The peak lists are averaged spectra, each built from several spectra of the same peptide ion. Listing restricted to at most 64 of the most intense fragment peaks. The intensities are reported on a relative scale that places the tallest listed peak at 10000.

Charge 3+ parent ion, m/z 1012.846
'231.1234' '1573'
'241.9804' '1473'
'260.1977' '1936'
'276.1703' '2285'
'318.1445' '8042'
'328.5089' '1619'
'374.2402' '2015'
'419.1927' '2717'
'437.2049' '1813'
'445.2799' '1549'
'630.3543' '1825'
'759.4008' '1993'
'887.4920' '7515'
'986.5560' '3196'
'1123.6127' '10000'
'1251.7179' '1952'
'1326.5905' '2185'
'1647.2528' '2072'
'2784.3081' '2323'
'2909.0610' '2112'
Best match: ATYTQTHM[Oxidation]DFIIEAFKHVKENAANIK
Est. probability: 0.90
PTMs: oxidation on M8; Chemical formula: C136H210N36O41S; Matched intensity: 78%; Bond coverage: 10 of 25; Protein match: Tryptophanase (tnaA, P0A853); Position in protein: 425-450
Peak assignments: 260.1977 -> y2, 276.1703 -> int. FK, 318.1445 -> b3-18, 374.2402 -> y3, 419.1927 -> b4-18, 437.2049 -> b4, 445.2799 -> y4, 630.3543 -> y6, 759.4008 -> y7, 887.4920 -> y8, 986.5560 -> y9, 1123.6127 -> y10, 1251.7179 -> y11

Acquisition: Taxon: Escherichia coli. Fragmented by HCD.